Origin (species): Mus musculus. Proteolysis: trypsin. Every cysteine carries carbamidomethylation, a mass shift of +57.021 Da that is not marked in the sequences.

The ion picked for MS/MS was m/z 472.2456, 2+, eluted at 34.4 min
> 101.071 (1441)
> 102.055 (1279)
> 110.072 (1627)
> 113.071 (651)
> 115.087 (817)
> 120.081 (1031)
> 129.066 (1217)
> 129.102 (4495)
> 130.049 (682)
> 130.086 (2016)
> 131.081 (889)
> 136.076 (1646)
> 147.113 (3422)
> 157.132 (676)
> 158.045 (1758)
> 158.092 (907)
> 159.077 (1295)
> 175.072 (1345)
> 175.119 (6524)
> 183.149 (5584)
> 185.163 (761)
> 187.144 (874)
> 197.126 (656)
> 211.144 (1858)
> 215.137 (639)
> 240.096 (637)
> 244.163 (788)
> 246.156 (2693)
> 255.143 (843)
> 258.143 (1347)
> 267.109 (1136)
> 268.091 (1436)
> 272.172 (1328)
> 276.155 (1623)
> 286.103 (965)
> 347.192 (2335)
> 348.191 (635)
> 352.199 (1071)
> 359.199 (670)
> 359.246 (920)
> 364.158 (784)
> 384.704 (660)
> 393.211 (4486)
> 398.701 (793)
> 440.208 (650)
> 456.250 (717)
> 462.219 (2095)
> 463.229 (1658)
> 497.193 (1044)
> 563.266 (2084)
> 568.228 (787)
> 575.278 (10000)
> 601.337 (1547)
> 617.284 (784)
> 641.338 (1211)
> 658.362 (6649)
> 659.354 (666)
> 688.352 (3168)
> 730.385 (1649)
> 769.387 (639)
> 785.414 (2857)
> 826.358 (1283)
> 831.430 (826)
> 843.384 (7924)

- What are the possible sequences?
  GTPISESPR
Confidence in the match: 99%

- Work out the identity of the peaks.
  175.119	y(1)
272.172	y(2)
359.199	y(3)
575.278	y(5)
688.352	y(6)
785.414	y(7)
393.211	y(7)++
159.077	b(2)
456.250	b(5)
769.387	b(8)
158.092	y(1)-NH3
255.143	y(2)-NH3
384.704	y(7)-NH3++
131.081	a(2)
102.055	immonium E

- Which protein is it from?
  Utrophin (Utrn, E9Q6R7), residues 823 to 831.

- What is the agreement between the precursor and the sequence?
  m/z (calc) = 472.2458; error = -0.4 ppm.